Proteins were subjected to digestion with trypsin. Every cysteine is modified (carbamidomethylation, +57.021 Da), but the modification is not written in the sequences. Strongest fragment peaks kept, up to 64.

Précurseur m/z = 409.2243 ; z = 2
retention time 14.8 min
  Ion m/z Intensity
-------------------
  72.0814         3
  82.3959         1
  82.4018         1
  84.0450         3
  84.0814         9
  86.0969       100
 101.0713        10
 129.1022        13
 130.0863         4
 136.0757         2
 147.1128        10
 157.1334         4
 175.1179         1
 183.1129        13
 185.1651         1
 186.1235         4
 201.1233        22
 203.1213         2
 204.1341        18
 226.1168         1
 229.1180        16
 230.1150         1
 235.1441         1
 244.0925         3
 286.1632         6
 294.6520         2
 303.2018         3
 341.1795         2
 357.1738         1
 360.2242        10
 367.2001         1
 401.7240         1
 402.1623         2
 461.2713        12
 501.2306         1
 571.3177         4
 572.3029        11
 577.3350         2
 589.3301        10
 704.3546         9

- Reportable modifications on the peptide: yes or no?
  Modifications to report: none.

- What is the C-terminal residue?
  Lysine (K).

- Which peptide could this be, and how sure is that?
  LDQTGVGK
Chance of being right: 99%
Runners-up: none in contention

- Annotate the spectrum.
  147.1128 is y1+ | 204.1341 is y2+ | 303.2018 is y3+ | 360.2242 is y4+ | 461.2713 is y5+ | 589.3301 is y6+ | 704.3546 is y7+ | 229.1180 is b2+ | 357.1738 is b3+ | 129.1022 is y1-H2O+ | 130.0863 is y1-NH3+ | 186.1235 is y2-H2O+ | 571.3177 is y6-H2O+ | 572.3029 is y6-NH3+ | 286.1632 is y6-H2O++ | 201.1233 is a2+ | 230.1150 is int. QT | 244.0925 is int. DQ | 402.1623 is int. DQTG | 72.0814 is imm(V) | 84.0450 is imm(Q-NH3) | 84.0814 is imm(K-NH3) | 86.0969 is imm(L/I) | 101.0713 is imm(Q)

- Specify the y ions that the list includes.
  y1, y2, y3, y4, y5, y6 and y7.